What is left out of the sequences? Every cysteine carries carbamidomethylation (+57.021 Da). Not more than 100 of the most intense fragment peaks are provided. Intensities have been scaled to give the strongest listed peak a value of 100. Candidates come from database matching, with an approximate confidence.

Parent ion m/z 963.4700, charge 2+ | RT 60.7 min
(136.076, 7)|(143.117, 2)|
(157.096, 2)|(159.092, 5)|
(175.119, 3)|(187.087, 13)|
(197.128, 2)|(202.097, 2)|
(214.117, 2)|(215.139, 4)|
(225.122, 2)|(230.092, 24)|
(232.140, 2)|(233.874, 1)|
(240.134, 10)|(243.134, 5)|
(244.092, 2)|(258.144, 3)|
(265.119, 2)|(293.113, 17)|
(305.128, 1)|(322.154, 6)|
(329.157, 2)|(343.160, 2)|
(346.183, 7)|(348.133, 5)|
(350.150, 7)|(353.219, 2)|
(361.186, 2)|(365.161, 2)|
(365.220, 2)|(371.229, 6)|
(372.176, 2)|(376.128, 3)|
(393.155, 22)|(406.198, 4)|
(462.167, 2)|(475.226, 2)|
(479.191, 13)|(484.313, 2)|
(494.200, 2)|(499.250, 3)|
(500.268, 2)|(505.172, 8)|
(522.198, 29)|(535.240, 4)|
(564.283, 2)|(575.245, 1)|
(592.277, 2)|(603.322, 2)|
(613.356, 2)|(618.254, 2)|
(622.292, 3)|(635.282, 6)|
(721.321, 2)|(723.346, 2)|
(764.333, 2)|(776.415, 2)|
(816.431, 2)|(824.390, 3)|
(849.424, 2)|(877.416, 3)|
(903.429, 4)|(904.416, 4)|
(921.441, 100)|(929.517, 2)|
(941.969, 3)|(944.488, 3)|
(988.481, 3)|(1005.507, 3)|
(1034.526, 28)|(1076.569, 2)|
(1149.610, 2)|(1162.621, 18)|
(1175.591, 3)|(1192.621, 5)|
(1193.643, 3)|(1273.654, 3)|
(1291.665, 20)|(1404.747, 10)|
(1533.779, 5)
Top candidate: [Carbamyl]-WYEIEKIPTTFENGR
Estimated probability: 99%
Calculated monoisotopic mass: 1924.9319 Da; Share of listed intensity explained: 76%; Protein match: Apolipoprotein D (APOD, P05090); Position in protein: 46-60; Organism: Homo sapiens; Neutral mass: 1924.925 Da
Fragment annotation:
175.119 → y1
232.140 → y2
346.183 → y3
475.226 → y4
622.292 → y5
723.346 → y6
824.390 → y7
921.441 → y8
1034.526 → y9
1162.621 → y10
1291.665 → y11
1404.747 → y12
1533.779 → y13
230.092 → b1
393.155 → b2
522.198 → b3
635.282 → b4
1005.507 → b7
329.157 → y3-NH3
903.429 → y8-H2O
904.416 → y8-NH3
1273.654 → y11-H2O
988.481 → b7-NH3
202.097 → a1
365.161 → a2
494.200 → a3
215.139 → int EI-CO
225.122 → int EI-H2O
240.134 → int EK-H2O
243.134 → int EI
244.092 → int EN
258.144 → int EK
265.119 → int YE-CO
293.113 → int YE
353.219 → int IEK-H2O
371.229 → int IEK
372.176 → int EIE
406.198 → int YEI
484.313 → int IEKI
500.268 → int EIEK
535.240 → int YEIE
136.076 → immonium Y
159.092 → immonium W

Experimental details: This one is from Homo sapiens. Experimental condition: material: lung tissue; clinical group: lung squamous cell carcinoma tumor; method: label-free LC-MS/MS, Q Exactive, basic reversed-phase fractionation; fraction: bRPLC fraction 02. Digestion protease: trypsin. MS2 fragmentation method: HCD.